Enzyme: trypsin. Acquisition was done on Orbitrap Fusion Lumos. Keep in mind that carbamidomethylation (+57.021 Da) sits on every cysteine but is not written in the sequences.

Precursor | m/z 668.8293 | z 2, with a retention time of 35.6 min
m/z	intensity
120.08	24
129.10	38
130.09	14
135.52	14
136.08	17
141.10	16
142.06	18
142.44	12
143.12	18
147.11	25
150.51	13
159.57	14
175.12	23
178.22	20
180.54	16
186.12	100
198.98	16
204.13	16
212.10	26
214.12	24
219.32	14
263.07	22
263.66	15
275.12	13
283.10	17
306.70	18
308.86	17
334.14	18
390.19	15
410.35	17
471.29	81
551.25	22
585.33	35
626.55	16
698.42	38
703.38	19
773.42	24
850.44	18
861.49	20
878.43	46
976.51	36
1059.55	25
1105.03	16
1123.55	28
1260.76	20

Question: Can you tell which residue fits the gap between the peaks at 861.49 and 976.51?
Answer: gap=115.02; residue=aspartate (D); residue mass=115.03

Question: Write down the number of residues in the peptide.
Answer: 11 residues.

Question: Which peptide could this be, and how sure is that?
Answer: NVM(+15.99)DYLNPNIK (confident)

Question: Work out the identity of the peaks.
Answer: 147.11 y1+, 471.29 y4+, 585.33 y5+, 698.42 y6+, 861.49 y7+, 976.51 y8+, 1123.55 y9+, 214.12 b2+, 129.10 y1-H2O+, 130.09 y1-NH3+, 1059.55 y9-CH4SO+, 186.12 a2+, 136.08 immonium Y

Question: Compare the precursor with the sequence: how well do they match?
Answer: The error is -3.9 ppm relative to the theoretical m/z of 668.8319.